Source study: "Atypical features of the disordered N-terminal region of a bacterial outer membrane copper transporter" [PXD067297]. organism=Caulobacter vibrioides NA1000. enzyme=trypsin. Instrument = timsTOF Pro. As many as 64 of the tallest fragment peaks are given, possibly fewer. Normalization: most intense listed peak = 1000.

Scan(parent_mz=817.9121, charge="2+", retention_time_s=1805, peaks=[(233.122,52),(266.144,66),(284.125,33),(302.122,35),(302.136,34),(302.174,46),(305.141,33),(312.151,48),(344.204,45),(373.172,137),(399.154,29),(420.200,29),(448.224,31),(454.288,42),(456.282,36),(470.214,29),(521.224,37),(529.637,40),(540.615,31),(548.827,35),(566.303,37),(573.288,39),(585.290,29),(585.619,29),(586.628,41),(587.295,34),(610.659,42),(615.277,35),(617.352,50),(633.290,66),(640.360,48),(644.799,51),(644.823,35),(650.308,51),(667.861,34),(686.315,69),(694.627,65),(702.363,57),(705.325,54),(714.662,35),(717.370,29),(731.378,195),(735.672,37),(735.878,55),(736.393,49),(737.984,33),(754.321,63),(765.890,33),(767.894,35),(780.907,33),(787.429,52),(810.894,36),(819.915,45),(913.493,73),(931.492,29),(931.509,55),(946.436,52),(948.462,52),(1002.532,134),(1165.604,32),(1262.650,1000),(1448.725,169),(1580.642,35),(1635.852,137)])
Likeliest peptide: SVDAPYASINYHIGK - 50% or SVDAPYASLNYHIGK - 50%
Observed mass: 1633.810 Da
Matched peaks (first sequence):
284.125,b3-H2O
302.136,b3
373.172,b4
615.277,b6-H2O
617.352,y5
633.290,b6
686.315,b7-H2O
731.378,y6
765.890,y14-NH3++
913.493,y8-H2O
931.492,y8
1002.532,y9
1165.604,y10
1262.650,y11
1448.725,y13